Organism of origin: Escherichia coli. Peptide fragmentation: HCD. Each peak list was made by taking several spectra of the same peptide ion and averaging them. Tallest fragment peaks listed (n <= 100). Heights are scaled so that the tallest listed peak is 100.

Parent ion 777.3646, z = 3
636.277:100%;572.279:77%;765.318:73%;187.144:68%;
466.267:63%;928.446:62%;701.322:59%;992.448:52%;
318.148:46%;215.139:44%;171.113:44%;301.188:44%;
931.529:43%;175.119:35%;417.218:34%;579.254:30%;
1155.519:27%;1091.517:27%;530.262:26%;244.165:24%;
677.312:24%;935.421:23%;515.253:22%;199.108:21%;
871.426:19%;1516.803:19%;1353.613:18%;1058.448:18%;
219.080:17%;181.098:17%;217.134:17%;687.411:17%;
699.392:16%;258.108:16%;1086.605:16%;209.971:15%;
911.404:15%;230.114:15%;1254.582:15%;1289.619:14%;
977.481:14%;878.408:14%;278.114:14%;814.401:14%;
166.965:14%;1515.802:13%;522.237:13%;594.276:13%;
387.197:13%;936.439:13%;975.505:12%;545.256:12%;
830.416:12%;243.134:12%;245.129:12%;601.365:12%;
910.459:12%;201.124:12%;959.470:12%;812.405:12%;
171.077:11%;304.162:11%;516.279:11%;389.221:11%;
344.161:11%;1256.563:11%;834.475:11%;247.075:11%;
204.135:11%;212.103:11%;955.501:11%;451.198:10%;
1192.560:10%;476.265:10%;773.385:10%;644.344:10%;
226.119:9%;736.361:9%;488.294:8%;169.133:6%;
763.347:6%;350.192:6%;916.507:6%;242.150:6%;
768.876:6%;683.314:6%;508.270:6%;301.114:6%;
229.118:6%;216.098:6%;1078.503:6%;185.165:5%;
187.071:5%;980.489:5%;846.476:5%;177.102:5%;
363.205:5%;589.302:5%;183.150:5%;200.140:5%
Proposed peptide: TLCVVQEGFPTYGGLEGGAM[Oxidation]ER
Confidence in the match: 0.99
Modifications: oxidation on M20
Calculated monoisotopic mass: 2329.0719 Da
Intensity explained: 57%
Bonds covered: 20 of 21
Order taken from the database: T1-L2
Fragment annotation:
  636.277 y6
  572.279 y6-64
  765.318 y7
  187.144 a2
  928.446 y10-64
  701.322 y7-64
  992.448 y10
  318.148 b3
  215.139 b2
  175.119 y1
  417.218 b4
  579.254 y5
  1155.519 y11
  1091.517 y11-64
  677.312 y13(2+)
  935.421 y9
  515.253 y5-64
  871.426 y9-64
  1353.613 y13
  1289.619 y13-64
  977.481 b9
  878.408 y8
  278.114 YGG internal
  814.401 y8-64
  522.237 y4
  387.197 y3-64
  936.439 y9 13C
  830.416 b8
  959.470 b9-18
  812.405 b8-18
  304.162 y2
  516.279 b5
  389.221 a4
  1256.563 y12
  451.198 y3
  1192.560 y12-64
  773.385 b7
  644.344 b6
  488.294 a5
  589.302 PTYGGL internal